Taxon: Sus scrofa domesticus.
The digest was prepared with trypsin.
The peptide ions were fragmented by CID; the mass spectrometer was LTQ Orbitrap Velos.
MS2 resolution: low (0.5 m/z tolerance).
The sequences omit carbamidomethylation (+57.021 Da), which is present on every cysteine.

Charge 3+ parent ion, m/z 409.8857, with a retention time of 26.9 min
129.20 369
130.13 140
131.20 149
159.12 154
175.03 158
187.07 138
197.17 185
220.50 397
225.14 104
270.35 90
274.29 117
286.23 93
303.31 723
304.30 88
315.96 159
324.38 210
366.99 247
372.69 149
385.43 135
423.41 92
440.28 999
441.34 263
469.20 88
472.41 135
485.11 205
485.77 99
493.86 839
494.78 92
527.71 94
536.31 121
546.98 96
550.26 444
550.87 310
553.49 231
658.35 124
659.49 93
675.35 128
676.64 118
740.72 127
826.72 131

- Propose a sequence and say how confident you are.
  KLCSWLHQR
Match probability: 99%

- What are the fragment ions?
  175.03 y1 | 303.31 y2 | 440.28 y3 | 553.49 y4 | 493.86 y7(2+) | 550.26 y8(2+) | 675.35 b5 | 527.71 b8(2+) | 286.23 y2-NH3 | 225.14 b2-NH3 | 159.12 immonium W | 441.34 y3+i

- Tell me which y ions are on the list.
  y1, y2, y3, y4, y7 and y8.